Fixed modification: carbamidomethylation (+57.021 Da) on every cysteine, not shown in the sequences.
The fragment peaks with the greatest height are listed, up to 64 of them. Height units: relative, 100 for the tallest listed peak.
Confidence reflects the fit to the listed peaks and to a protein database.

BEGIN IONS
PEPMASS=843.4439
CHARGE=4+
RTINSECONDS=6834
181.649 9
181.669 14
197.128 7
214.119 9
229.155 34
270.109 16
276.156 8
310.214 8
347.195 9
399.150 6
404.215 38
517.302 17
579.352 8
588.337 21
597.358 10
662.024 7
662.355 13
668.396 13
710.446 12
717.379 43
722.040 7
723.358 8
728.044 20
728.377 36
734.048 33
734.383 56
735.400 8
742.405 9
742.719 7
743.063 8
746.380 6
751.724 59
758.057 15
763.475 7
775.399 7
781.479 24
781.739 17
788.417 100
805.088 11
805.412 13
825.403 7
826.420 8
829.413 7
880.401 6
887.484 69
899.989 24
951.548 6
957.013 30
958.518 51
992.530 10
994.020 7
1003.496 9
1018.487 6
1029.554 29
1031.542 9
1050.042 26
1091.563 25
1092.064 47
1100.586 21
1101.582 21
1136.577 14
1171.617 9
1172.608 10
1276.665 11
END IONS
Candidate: IPVVSTLAPDADGVVHNINADTAAAAVAEALGAEK
Confidence: 0.99
PTMs: none
Chemical formula: C146H240N40O51
Monoisotopic mass: 3369.7416 Da
Matched intensity: 56%
From protein: Acetylglutamate kinase (argB, P9WQ01)
Residues whose order the peaks leave open: I1-V3, V4-T6, P9-I18, T22-A23, E34-K35
Labelled peaks:
y2	276.156
y3	347.195
y4	404.215
y5	517.302
y6	588.337
y7	717.379
y8	788.417
y9	887.484
y10	958.518
y11	1029.554
y12	1100.586
b3	310.214
b6	597.358
b7	710.446
b8	781.479
b18²⁺	899.989
b19²⁺	957.013
b20²⁺	992.530
b21²⁺	1050.042
b6-H2O	579.352
b8-H2O	763.475
b22-H2O²⁺	1091.563
b22-NH3²⁺	1092.064
PV internal	197.128
AAA internal	214.119
PDAD internal	399.150
y12 M+1	1101.582

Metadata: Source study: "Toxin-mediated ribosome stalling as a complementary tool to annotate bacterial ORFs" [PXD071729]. Sample organism: Mycobacterium tuberculosis H37Rv. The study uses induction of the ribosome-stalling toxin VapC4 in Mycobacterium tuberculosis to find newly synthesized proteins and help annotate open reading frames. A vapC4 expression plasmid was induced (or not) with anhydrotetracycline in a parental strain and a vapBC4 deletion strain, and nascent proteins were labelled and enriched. Protein digestion was performed with trypsin. Source instrument: Orbitrap Eclipse.